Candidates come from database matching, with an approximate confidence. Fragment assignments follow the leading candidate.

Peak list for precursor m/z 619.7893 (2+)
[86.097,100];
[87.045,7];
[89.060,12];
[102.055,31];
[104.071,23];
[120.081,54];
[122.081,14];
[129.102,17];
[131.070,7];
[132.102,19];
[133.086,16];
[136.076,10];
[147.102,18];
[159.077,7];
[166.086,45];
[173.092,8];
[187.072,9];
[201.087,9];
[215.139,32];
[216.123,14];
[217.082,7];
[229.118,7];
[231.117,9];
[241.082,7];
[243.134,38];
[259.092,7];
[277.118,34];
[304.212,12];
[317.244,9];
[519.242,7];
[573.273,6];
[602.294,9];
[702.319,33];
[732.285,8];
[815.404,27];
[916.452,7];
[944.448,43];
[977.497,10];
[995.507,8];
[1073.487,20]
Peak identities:
| m/z | ion |
|---|---|
| 166.086 | y1 |
| 573.273 | b4 |
| 702.319 | b5 |
| 815.404 | b6 |
| 944.448 | b7 |
| 1073.487 | b8 |
| 277.118 | y2-H2O |
| 519.242 | y4-H2O |
| 916.452 | a7 |
| 215.139 | int. EL-CO |
| 241.082 | int. EE-H2O |
| 243.134 | int. EL |
| 259.092 | int. EE |
| 86.097 | imm(L/I) |
| 102.055 | imm(E) |
| 120.081 | imm(F) |
Candidate sequences:
1. RETWELEEF (99%)
PTMs: none; Residues the ladder does not order: R1-W4

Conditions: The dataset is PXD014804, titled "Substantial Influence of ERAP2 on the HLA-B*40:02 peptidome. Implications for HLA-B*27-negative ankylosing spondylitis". Sample origin: Homo sapiens. Sample details: strain: HMy2.C1R transfected with HLA-B*40:02; material: B lymphoblastoid cells; extract: HLA class I-bound peptides (W6/32 immunoaffinity, acid elution). The experiment did not involve protease digestion of the sample. Instrument: Q Exactive, HCD.